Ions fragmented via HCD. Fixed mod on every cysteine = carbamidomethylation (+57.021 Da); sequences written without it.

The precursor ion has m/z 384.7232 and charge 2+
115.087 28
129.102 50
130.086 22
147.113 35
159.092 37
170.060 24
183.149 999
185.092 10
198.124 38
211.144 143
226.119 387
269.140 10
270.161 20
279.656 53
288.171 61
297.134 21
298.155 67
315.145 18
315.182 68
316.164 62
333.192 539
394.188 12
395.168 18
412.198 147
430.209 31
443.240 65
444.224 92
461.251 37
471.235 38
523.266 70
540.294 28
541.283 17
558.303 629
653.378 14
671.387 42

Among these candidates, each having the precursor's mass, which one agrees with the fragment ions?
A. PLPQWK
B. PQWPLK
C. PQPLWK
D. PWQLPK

A, which is PLPQWK.

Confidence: firm
Ion assignments:
147.113: y_1
333.192: y_2
461.251: y_3
558.303: y_4
279.656: y_4^2+
671.387: y_5
211.144: b_2
129.102: y_1-H2O
130.086: y_1-NH3
315.182: y_2-H2O
316.164: y_2-NH3
443.240: y_3-H2O
444.224: y_3-NH3
540.294: y_4-H2O
541.283: y_4-NH3
183.149: a_2
198.124: internal PQ-CO
226.119: internal PQ
315.145: internal QW
412.198: internal PQW
159.092: imm. W